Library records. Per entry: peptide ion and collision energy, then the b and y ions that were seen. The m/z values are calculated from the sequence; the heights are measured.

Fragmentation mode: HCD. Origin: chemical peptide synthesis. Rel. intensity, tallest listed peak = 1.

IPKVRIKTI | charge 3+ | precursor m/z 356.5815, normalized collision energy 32
[
Mz:132.102 | intensity:0.240 | label:y(1)
Mz:211.144 | intensity:0.030 | label:b(2)
Mz:233.150 | intensity:0.360 | label:y(2)
Mz:297.708 | intensity:0.020 | label:b(5)(2+)
Mz:361.245 | intensity:0.050 | label:y(3)
Mz:365.253 | intensity:0.040 | label:y(6)(2+)
Mz:429.300 | intensity:0.400 | label:y(7)(2+)
Mz:468.821 | intensity:0.150 | label:b(8)(2+)
Mz:477.827 | intensity:1.000 | label:y(8)(2+)
Mz:594.409 | intensity:0.070 | label:b(5)
Mz:630.430 | intensity:0.140 | label:y(5)
Mz:729.498 | intensity:0.880 | label:y(6)
Mz:857.593 | intensity:0.760 | label:y(7)
]

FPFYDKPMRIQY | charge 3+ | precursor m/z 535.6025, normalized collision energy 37
[
Mz:182.081 | intensity:0.080 | label:y(1)
Mz:245.128 | intensity:0.320 | label:b(2)
Mz:310.140 | intensity:0.020 | label:y(2)
Mz:392.197 | intensity:0.020 | label:b(3)
Mz:404.213 | intensity:0.060 | label:y(6)(2+)
Mz:468.260 | intensity:0.070 | label:y(7)(2+)
Mz:525.774 | intensity:0.060 | label:y(8)(2+)
Mz:579.325 | intensity:0.060 | label:y(4)
Mz:607.305 | intensity:0.100 | label:y(9)(2+)
Mz:680.840 | intensity:0.160 | label:y(10)(2+)
Mz:710.365 | intensity:0.130 | label:y(5)
Mz:729.366 | intensity:0.050 | label:y(11)(2+)
Mz:807.418 | intensity:1.000 | label:y(6)
Mz:935.513 | intensity:0.200 | label:y(7)
Mz:1050.540 | intensity:0.180 | label:y(8)
Mz:1213.603 | intensity:0.080 | label:y(9)
Mz:1360.672 | intensity:0.020 | label:y(10)
]

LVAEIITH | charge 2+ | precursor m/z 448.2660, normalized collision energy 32
[
Mz:156.077 | intensity:0.690 | label:y(1)
Mz:213.160 | intensity:0.430 | label:b(2)
Mz:257.124 | intensity:1.000 | label:y(2)
Mz:284.197 | intensity:0.060 | label:b(3)
Mz:370.208 | intensity:0.320 | label:y(3)
Mz:413.239 | intensity:0.070 | label:b(4)
Mz:483.293 | intensity:0.200 | label:y(4)
Mz:526.324 | intensity:0.020 | label:b(5)
Mz:612.335 | intensity:0.130 | label:y(5)
Mz:683.372 | intensity:0.680 | label:y(6)
Mz:782.441 | intensity:0.090 | label:y(7)
]

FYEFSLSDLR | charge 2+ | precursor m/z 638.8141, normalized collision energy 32
[
Mz:175.119 | intensity:0.090 | label:y(1)
Mz:288.203 | intensity:0.750 | label:y(2)
Mz:311.139 | intensity:0.570 | label:b(2)
Mz:403.230 | intensity:0.060 | label:y(3)
Mz:440.182 | intensity:0.250 | label:b(3)
Mz:490.262 | intensity:0.240 | label:y(4)
Mz:587.250 | intensity:0.010 | label:b(4)
Mz:603.346 | intensity:0.200 | label:y(5)
Mz:690.378 | intensity:0.590 | label:y(6)
Mz:837.446 | intensity:0.820 | label:y(7)
Mz:966.489 | intensity:1.000 | label:y(8)
Mz:1129.552 | intensity:0.130 | label:y(9)
]